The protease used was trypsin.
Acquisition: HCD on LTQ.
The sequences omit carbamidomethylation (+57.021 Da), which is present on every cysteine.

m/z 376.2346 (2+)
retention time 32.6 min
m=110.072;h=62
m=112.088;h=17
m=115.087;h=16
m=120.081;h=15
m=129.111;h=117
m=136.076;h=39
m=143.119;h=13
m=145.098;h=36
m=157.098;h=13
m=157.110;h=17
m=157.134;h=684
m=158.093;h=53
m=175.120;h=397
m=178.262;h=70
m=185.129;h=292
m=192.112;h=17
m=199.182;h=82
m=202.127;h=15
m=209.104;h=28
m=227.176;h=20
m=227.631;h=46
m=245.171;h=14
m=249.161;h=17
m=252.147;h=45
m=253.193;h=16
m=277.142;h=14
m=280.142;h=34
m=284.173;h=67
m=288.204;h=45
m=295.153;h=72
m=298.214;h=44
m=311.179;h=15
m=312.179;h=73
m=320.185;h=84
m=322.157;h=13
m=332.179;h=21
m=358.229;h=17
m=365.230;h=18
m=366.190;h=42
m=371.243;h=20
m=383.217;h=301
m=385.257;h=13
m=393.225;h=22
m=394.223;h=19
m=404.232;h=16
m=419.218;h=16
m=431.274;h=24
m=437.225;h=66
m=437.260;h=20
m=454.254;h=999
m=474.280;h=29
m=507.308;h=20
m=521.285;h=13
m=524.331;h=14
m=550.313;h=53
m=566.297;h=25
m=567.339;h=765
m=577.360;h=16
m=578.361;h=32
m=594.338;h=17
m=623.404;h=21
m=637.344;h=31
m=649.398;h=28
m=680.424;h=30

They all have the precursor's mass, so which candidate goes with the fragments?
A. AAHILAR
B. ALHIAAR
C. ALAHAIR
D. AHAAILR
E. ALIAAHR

The answer is E, ALIAAHR.

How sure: secure, 99%
Labelled peaks:
454.254  y4
567.339  y5
157.134  a2
175.120  y1
383.217  y3
185.129  b2
199.182  int(LI-CO)
312.179  y2
295.153  y2-NH3
284.173  y5++
437.225  y4-NH3
110.072  H immonium
158.093  y1-NH3
550.313  y5-NH3
227.631  y4++
298.214  b3
366.190  y3-NH3
280.142  int(AAH)
680.424  y6
209.104  int(AH)
393.225  int(IAAH)
227.176  int(LI)
112.088  R-NH3 immonium
157.110  y1-H2O